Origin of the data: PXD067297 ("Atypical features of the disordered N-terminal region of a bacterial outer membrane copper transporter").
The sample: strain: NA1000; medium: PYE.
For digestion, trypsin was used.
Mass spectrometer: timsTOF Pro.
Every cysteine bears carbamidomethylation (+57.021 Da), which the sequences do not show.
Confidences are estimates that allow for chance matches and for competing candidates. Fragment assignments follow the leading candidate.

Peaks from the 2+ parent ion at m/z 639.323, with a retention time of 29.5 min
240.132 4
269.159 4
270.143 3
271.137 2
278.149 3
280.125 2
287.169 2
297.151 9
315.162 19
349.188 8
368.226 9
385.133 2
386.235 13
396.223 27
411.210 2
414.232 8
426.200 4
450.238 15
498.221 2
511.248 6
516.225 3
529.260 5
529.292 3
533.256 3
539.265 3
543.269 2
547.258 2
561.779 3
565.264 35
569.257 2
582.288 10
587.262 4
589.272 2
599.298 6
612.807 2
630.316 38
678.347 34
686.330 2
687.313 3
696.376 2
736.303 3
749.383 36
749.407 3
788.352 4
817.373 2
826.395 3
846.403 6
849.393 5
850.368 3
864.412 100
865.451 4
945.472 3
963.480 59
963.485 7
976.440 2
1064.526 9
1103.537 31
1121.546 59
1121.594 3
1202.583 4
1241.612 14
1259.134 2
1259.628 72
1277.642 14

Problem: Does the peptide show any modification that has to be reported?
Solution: No modifications to list.

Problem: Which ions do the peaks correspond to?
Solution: 278.149: y2, 287.169: a4, 297.151: b4-H2O, 315.162: b4, 349.188: y3, 396.223: b5-H2O, 414.232: b5, 450.238: y4, 511.248: b6-H2O, 529.260: b6, 547.258: y5-H2O, 565.264: y5, 582.288: b7-H2O, 630.316: precursor-H2O 2+, 678.347: y6, 749.383: y7, 846.403: y8-H2O, 864.412: y8, 945.472: y9-H2O, 963.480: y9, 1064.526: y10, 1103.537: y11-H2O, 1121.546: y11, 1277.642: precursor

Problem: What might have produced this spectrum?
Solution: GVGTVDAIDTAMK
Assignment confidence: almost certain
Other possibilities: none

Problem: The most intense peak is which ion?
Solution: m/z 864.412 is labelled y8, which refers to the last 8 residues (DAIDTAMK), charge 1+.

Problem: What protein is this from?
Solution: 3-hydroxybutyryl-CoA dehydrogenase (CCNA_00752, A0A0H3C7Q1), residues 208 to 220.

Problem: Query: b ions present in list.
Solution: b4, b5 and b6.

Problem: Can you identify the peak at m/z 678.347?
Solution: The peak at m/z 678.347 comes from y6, that is, the last 6 residues (IDTAMK), charge 1+.